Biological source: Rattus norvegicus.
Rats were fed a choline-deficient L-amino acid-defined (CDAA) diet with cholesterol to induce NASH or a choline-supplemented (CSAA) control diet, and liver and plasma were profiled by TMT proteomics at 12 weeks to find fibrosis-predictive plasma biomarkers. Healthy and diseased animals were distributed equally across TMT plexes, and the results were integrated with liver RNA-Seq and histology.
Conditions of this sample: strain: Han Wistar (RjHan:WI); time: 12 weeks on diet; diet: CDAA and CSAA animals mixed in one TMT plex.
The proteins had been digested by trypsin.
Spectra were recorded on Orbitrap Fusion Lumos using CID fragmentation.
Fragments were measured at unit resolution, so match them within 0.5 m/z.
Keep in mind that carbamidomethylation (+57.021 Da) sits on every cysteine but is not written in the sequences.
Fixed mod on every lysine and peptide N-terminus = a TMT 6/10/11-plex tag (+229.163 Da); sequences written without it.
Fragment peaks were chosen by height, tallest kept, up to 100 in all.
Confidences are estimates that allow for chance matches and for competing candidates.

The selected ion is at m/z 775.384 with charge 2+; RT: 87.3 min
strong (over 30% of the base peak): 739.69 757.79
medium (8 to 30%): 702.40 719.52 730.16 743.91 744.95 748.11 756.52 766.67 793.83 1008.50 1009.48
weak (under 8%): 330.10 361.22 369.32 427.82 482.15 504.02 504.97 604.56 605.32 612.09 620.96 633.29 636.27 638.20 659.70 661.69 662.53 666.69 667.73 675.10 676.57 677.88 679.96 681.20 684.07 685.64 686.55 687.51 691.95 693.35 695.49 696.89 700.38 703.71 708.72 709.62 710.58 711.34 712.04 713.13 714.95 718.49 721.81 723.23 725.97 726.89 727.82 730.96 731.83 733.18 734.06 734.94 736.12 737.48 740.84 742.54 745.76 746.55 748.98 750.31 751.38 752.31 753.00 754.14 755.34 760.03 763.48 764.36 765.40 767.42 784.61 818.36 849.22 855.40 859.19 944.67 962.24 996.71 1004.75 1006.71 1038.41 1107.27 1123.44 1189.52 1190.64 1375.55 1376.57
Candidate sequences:
- SNLASDEQDSVR (prob. 30%)
Neutral mass: 1548.753 Da
Annotation: 361.22: y3 | 702.40: b5 | 766.67: precursor-H2O^2 | 1189.52: b9